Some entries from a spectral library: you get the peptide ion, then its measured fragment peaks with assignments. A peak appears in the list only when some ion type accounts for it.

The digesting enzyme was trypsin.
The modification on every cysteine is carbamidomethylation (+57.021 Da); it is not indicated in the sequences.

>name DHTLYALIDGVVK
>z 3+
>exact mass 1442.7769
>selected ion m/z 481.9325
m/z,norm. int.,label
253.088,6.7,b2
315.701,4.4,y6(2+)
351.171,4.4,b6(2+)
354.134,12.2,b3
371.196,10.0,DGVV internal
372.238,8.1,y7(2+)
402.267,14.4,y4
449.208,14.4,b4-H2O
449.239,5.6,TLYA internal
467.224,31.2,b4
517.296,49.4,y5
612.280,7.8,b5-H2O
630.290,41.5,b5
630.382,72.0,y6
673.332,7.8,a6
683.307,15.5,b6-H2O
701.328,100.0,b6
743.472,12.2,y7
796.402,8.4,b7-H2O
814.418,48.0,b7
814.516,9.2,y8
$$$$
Certainty: very high

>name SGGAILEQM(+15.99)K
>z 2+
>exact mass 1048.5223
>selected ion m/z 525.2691
m/z,norm. int.,label
86.097,77.4,imm. L/I
145.061,18.4,b2
202.081,100.0,b3
245.125,52.3,a4
273.119,90.1,b4
294.147,23.4,y2
358.209,29.0,y3-CH4SO
600.336,51.0,y5-CH4SO
664.332,80.1,y5
777.414,20.3,y6
$$$$
Certainty: very high

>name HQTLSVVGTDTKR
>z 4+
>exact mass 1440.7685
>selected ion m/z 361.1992
m/z,norm. int.,label
101.071,12.1,imm. Q
110.072,50.5,imm. H
175.119,63.9,y1
202.634,11.4,y3(2+)
248.116,6.9,b2-H2O
249.097,23.5,b2-NH3
266.125,68.0,b2
284.147,11.3,b5(2+)
301.664,21.9,y5-H2O(2+)
310.672,23.5,y5(2+)
330.176,34.8,y6-H2O(2+)
339.183,40.6,y6(2+)
349.161,11.0,b3-H2O
367.172,74.2,b3
379.713,7.0,y7-H2O(2+)
388.717,45.0,y7(2+)
404.262,32.9,y3
480.255,13.2,b4
519.290,38.5,y4
549.276,32.7,b5-H2O
620.339,13.7,y5
677.358,100.0,y6
776.420,28.3,y7
$$$$
Certainty: very high

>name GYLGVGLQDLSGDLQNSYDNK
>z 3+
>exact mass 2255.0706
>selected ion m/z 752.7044
m/z,norm. int.,label
261.151,99.8,y2
327.205,19.2,LGVG internal
334.171,34.5,b3
359.150,18.1,y3-NH3
363.205,20.4,a4
376.177,40.2,y3
391.193,47.6,b4
462.272,31.2,a5
490.270,42.1,b5
522.217,19.2,y4-NH3
539.243,37.1,y4
547.281,16.2,b6
626.287,91.2,y5
642.367,40.2,b7-H2O
660.368,32.4,b7
723.299,17.7,y6-NH3
740.322,100.0,y6
850.368,17.7,y7-H2O
851.362,88.2,y7-NH3
868.389,86.5,y7
903.455,22.1,b9
981.480,40.0,y8
1096.483,17.7,y9
1153.517,31.0,y10
1222.553,41.3,y11-H2O
1240.544,25.3,y11
1275.643,41.5,b13
1353.641,25.0,y12
1468.648,19.2,y13
$$$$
Certainty: very high

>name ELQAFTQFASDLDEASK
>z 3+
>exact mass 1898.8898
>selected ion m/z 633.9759
m/z,norm. int.,label
101.071,31.1,imm. Q
215.135,35.3,a2
353.185,76.5,b3-H2O
371.186,29.5,b3
424.219,48.6,b4-H2O
434.224,35.4,y4
442.240,42.9,b4
549.260,52.9,y5
561.305,29.6,a5
589.302,23.5,b5
662.337,64.7,y6
690.352,19.2,b6
800.385,25.1,b7-H2O
864.412,100.0,y8
935.443,82.4,y9
947.487,25.1,b8-H2O
965.484,29.5,b8
1082.527,50.2,y10
1294.606,11.8,y12-NH3
$$$$
Certainty: very high